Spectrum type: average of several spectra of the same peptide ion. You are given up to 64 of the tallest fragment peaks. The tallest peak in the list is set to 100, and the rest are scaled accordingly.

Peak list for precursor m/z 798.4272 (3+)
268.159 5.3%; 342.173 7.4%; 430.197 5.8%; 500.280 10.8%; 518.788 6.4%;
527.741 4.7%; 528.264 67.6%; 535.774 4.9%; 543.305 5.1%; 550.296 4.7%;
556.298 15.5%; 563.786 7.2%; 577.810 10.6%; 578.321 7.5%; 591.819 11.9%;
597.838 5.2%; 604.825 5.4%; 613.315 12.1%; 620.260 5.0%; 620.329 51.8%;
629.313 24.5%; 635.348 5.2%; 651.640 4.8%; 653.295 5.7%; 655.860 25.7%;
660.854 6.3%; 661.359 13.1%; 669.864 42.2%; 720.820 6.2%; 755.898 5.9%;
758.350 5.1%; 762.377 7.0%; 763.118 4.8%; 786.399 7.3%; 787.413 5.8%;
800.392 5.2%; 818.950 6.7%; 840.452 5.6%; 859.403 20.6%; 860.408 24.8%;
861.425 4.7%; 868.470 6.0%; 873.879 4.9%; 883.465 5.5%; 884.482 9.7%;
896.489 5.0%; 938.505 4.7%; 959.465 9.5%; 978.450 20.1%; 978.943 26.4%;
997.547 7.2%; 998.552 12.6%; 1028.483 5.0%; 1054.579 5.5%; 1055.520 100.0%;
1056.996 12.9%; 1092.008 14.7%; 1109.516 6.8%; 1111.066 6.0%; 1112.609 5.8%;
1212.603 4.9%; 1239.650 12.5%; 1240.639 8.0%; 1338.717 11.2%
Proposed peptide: LREELGSVLGGAGVPVTEPDLER
ID confidence: 99%
Mods: none | Calculated mass: 2392.2598 Da | Backbone bonds with an ion: 11 of 22
Matched peaks: y9 = 1055.520; b4 = 528.264; b13(2+) = 620.329; b14(2+) = 669.864; y5 = 629.313; y7 = 859.403; b11(2+) = 556.298; b14-NH3(2+) = 661.359; b13 = 1239.650; b12(2+) = 591.819; b14 = 1338.717; a4 = 500.280; y10(2+) = 577.810; b8 = 884.482; b13 iso1 = 1240.639; y10(2+) iso1 = 578.321; b9 = 997.547; b10-H2O(2+) = 518.788; b14-H2O(2+) = 660.854; y7(2+) = 430.197; b10 = 1054.579; y6 = 758.350

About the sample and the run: Source species: Zea mays. Acquired with CID fragmentation.